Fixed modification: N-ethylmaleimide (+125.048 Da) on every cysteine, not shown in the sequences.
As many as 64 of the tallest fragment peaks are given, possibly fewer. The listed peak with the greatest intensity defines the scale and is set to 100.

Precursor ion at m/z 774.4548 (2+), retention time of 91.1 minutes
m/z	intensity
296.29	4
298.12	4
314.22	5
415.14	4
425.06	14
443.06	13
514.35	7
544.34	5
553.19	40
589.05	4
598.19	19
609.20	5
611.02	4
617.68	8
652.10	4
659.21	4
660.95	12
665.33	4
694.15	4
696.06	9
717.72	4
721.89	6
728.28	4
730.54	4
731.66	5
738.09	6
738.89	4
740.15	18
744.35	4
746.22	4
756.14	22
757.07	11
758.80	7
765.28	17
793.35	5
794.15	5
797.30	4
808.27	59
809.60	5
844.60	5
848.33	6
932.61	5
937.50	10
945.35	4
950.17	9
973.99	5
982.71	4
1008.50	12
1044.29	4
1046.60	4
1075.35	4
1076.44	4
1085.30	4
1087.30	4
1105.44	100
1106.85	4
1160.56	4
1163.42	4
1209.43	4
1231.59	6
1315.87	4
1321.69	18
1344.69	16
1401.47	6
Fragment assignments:
314.22,b3
415.14,a4
425.06,b4-H2O
443.06,b4
553.19,y11^2+
598.19,y6
611.02,b6
617.68,y12^2+
717.72,y14^2+
740.15,b7
765.28,precursor-H2O^2+
808.27,y8
937.50,y9
950.17,b9
1008.50,y10
1105.44,y11
1160.56,b11
1231.59,b12
1321.69,y13
1344.69,b13
1401.47,b14
Best candidate: ILSEPAEPLPLAIGK
Certainty: 99%
Modifications: none; Formula: C72H122N16O21; Precursor error: -1.3 ppm

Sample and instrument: For digestion, trypsin was used. Measured on Orbitrap Fusion Lumos (CID). Expect fragment mass errors of up to 0.5 m/z.